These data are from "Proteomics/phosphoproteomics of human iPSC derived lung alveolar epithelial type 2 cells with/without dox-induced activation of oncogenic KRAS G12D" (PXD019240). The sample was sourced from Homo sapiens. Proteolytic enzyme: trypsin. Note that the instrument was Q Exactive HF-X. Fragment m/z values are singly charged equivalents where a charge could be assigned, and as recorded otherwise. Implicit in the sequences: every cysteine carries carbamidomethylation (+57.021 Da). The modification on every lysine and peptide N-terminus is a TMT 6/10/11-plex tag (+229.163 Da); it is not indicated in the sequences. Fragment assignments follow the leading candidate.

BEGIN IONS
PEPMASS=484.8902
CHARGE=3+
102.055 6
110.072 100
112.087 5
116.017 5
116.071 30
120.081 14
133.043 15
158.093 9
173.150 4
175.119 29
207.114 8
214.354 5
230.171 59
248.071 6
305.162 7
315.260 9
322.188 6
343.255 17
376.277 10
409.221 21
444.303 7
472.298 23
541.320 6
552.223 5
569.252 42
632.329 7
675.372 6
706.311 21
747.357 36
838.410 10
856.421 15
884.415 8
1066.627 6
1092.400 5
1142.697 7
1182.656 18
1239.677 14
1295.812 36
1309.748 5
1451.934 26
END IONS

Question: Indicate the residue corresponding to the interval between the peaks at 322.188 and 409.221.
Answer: The spacing of 87.033 matches serine (S), whose residue mass is 87.032.

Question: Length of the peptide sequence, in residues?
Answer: Peptide length = 9 residues.

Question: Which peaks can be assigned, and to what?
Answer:
  175.119 y1 +R
  322.188 y2 +F
  409.221 y3 +S
  569.252 y4 +C
  706.311 y5 +H
  343.255 b1 +L
  472.298 b2 +E
  632.329 b3 +C
  747.357 b4 +D
  884.415 b5 +H
  158.093 y1-NH3
  305.162 y2-NH3
  552.223 y4-NH3
  1092.400 y8-H2O
  315.260 a1
  444.303 a2
  856.421 a5
  248.071 internal CS
  102.055 Imm-E
  110.072 Imm-H
  112.087 Imm-R-NH3
  120.081 Imm-F
  133.043 Imm-C(cam)
  230.171 cleaved tag

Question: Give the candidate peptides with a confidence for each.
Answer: LECDHCSFR
Match confidence: confident
Lower-ranked matches: -